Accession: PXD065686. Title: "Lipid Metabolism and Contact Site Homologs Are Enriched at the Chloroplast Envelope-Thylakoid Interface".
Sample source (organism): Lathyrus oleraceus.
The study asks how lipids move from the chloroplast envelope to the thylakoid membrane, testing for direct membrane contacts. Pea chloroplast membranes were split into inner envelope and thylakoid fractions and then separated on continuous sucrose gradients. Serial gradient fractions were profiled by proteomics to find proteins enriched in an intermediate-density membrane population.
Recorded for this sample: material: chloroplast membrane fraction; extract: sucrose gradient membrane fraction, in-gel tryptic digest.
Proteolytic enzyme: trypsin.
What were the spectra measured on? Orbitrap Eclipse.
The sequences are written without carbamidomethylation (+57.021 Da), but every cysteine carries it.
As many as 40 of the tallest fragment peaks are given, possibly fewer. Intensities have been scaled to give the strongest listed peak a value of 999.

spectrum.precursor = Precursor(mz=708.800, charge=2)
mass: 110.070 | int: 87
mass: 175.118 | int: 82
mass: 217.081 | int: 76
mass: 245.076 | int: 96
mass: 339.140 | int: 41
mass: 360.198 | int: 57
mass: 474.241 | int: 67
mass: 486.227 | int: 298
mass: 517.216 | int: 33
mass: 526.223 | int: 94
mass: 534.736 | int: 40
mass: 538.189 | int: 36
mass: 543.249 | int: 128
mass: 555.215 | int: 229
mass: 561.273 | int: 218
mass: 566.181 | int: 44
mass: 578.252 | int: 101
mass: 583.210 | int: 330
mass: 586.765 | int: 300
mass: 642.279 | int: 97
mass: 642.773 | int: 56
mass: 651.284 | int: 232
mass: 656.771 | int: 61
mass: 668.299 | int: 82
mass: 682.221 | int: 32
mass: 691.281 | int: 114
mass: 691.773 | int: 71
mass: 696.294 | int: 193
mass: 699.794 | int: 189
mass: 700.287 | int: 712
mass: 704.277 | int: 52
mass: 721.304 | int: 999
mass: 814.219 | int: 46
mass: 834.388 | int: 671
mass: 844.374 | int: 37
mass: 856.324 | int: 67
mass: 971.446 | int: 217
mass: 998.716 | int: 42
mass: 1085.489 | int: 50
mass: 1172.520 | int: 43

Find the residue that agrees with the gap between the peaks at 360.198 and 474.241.
Gap of 114.043 observed, consistent with residue mass 114.043 for asparagine (N).

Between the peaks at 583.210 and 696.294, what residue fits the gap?
The gap equals 113.084 and corresponds to leucine or isoleucine (L/I), which has a residue mass of 113.084.

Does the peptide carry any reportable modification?
No, none.

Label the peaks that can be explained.
175.118 y1, 360.198 y3, 474.241 y4, 561.273 y5, 721.304 y6, 834.388 y7, 971.446 y8, 486.227 y8++, 1085.489 y9, 543.249 y9++, 1172.520 y10, 586.765 y10++, 651.284 y11++, 245.076 b2, 583.210 b5, 696.294 b6, 856.324 b7, 704.277 y6-NH3, 534.736 y9-NH3++, 578.252 y10-NH3++, 642.279 y11-H2O++, 642.773 y11-NH3++, 566.181 b5-NH3, 217.081 a2, 555.215 a5, 668.299 a6, 699.794 prec-H2O++, 700.287 prec-NH3++, 339.140 internal SNH, 110.070 Imm-H

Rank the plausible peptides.
* DESNHICSNGQR (confidence 99%)

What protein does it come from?
Protein TOC75, chloroplastic (TOC75, Q43715, Pisum sativum), residues 583 to 594 (shared; other genes: 1).

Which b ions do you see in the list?
b2, b5, b6 and b7.

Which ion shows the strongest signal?
m/z: 721.304 | Ion: y6 | Description: the last 6 residues (CSNGQR), charge 1+